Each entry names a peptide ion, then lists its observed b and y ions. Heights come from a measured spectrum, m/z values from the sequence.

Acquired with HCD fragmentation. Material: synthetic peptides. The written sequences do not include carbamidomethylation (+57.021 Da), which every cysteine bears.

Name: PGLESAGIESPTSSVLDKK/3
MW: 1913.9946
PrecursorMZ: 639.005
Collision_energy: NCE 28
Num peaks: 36
147.113 86 y1
155.081 243 b2
268.166 181 b3
275.208 347 y2
345.213 11 y6++
388.729 44 y7++
390.235 93 y3
397.208 385 b4
439.253 19 y8++
484.240 103 b5
487.779 999 y9++
503.319 130 y4
531.295 597 y10++
555.277 130 b6
595.817 154 y11++
602.387 70 y5
612.299 508 b7
652.359 44 y12++
680.870 160 y13++
689.419 118 y6
716.388 109 y14++
725.383 379 b8
759.904 250 y15++
776.451 224 y7
824.425 177 y16++
854.425 337 b9
877.499 177 y8
880.967 111 y17++
909.478 245 y18++
941.457 208 b10
974.552 535 y9
1061.584 228 y10
1139.558 19 b12
1190.626 118 y11
1226.590 10 b13
1360.732 12 y13

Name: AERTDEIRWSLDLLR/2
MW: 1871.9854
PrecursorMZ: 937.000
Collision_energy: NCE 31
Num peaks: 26
175.119 340 y1
201.087 16 b2
288.203 50 y2
357.188 78 b3
401.287 999 y3
458.236 32 b4
516.314 53 y4
573.263 553 b5
629.398 23 y5
650.872 29 y10++
702.305 137 b6
716.430 47 y6
736.860 189 b12++
758.910 39 y12++
815.389 24 b7
836.960 197 y13++
849.944 246 b14++
901.481 36 y14++
902.509 140 y7
971.490 35 b8
1171.695 46 y9
1300.737 142 y10
1357.686 21 b11
1415.764 27 y11
1472.713 147 b12
1698.881 28 b14

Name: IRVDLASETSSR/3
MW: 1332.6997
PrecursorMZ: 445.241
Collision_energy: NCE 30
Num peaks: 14
175.119 365 y1
225.619 33 y4++
242.648 35 b4++
262.151 141 y2
349.183 553 y3
369.175 82 y7++
450.231 952 y4
484.288 999 b4
579.273 393 y5
597.372 837 b5
666.305 768 y6
668.409 662 b6
755.441 148 b7
884.484 65 b8

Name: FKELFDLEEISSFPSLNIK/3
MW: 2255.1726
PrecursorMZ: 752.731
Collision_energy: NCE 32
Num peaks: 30
147.113 41 y1
260.197 15 y2
276.171 69 b2
336.208 239 y6++
374.240 112 y3
390.700 12 b6++
405.213 34 b3
409.742 41 y7++
487.324 52 y4
511.763 20 b8++
518.297 73 b4
574.356 103 y5
576.285 39 b9++
632.827 9 b10++
665.366 71 b5
671.409 999 y6
676.343 16 b11++
780.393 118 b6
818.477 199 y7
893.477 89 b7
905.509 228 y8
926.491 7 y16++
992.541 428 y9
1022.519 113 b8
1105.625 70 y10
1151.562 304 b9
1234.668 25 y11
1264.646 51 b10
1363.710 10 y12
1438.710 18 b12

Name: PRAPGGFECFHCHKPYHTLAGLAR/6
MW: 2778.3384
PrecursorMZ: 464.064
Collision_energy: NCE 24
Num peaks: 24
175.119 71 y1
180.124 42 y3++
240.140 62 b5++
244.153 37 y5++
246.156 315 y2
254.161 92 b2
268.651 33 b6++
325.198 131 b3
342.185 68 b7++
359.240 143 y3
406.706 65 b8++
416.262 682 y4
419.748 54 y8++
479.272 42 b5
487.299 999 y5
518.556 50 b13+++
536.294 205 b6
549.806 164 y10++
561.254 111 b14+++
600.383 82 y6
603.311 55 y15+++
683.362 57 b7
693.646 125 b17+++
727.328 63 b18+++

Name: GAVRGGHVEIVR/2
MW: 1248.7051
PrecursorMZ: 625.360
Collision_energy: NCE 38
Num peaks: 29
129.066 42 b2
175.119 999 y1
228.134 57 b3
274.187 82 y2
318.172 286 b7++
367.706 231 b8++
376.724 32 y6++
384.235 148 b4
387.271 200 y3
405.235 18 y7++
432.228 924 b9++
433.746 82 y8++
441.257 15 b5
488.770 170 b10++
498.278 387 b6
511.796 37 y9++
516.314 122 y4
538.304 19 b11++
561.331 40 y10++
596.849 29 y11++
615.382 136 y5
635.337 310 b7
734.406 100 b8
752.441 79 y6
809.463 107 y7
863.448 344 b9
866.484 516 y8
976.532 98 b10
1075.601 85 b11

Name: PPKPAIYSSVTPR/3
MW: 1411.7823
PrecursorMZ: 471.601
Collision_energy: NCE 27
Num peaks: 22
175.119 22 y1
272.172 93 y2
302.694 127 b6++
323.208 119 b3
323.680 22 y6++
373.219 386 y3
384.226 64 b7++
405.211 23 y7++
427.742 14 b8++
471.258 164 b9++
472.288 450 y4
491.298 71 b5
545.798 45 y10++
559.320 611 y5
604.382 263 b6
646.352 999 y6
658.372 113 y12++
767.445 109 b7
809.415 344 y7
854.477 43 b8
941.509 59 b9
1090.589 77 y10

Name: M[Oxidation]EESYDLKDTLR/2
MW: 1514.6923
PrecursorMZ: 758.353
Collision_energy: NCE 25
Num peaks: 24
175.119 260 y1
277.085 791 b2
288.203 82 y2
389.251 714 y3
406.128 754 b3
493.160 219 b4
504.278 561 y4
512.277 28 y8++
555.793 198 y9++
620.314 697 y10++
632.373 473 y5
656.223 76 b5
684.836 114 y11++
745.457 875 y6
771.250 436 b6
860.484 757 y7
884.334 157 b7
1012.429 58 b8
1023.547 590 y8
1110.579 999 y9
1127.456 352 b9
1239.622 655 y10
1341.588 87 b11
1368.664 93 y11

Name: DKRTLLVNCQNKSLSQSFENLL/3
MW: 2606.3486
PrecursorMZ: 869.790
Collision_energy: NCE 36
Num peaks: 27
132.102 244 y1
244.129 56 b2
245.186 962 y2
359.229 116 y3
364.227 164 b6++
400.230 160 b3
413.761 279 b7++
470.782 185 b8++
501.278 178 b4
550.798 272 b9++
614.362 541 b5
614.827 227 b10++
671.848 302 b11++
727.446 999 b6
735.896 333 b12++
779.412 601 b13++
835.954 652 b14++
879.470 420 b15++
940.557 606 b8
943.499 480 b16++
987.015 735 b17++
1060.549 289 b18++
1100.588 145 b9
1125.071 380 b19++
1182.092 454 b20++
1228.647 187 b10
1342.690 149 b11

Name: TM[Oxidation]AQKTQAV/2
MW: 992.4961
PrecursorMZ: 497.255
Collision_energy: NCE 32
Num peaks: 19
118.086 354 y1
189.123 425 y2
249.090 842 b2
317.182 63 y3
320.127 250 b3
339.168 42 b6++
403.197 136 b7++
418.230 53 y4
438.716 83 b8++
446.731 53 y8++
448.186 198 b4
546.325 421 y5
576.281 83 b5
674.383 198 y6
677.329 97 b6
745.420 999 y7
805.387 145 b7
876.424 127 b8
892.456 62 y8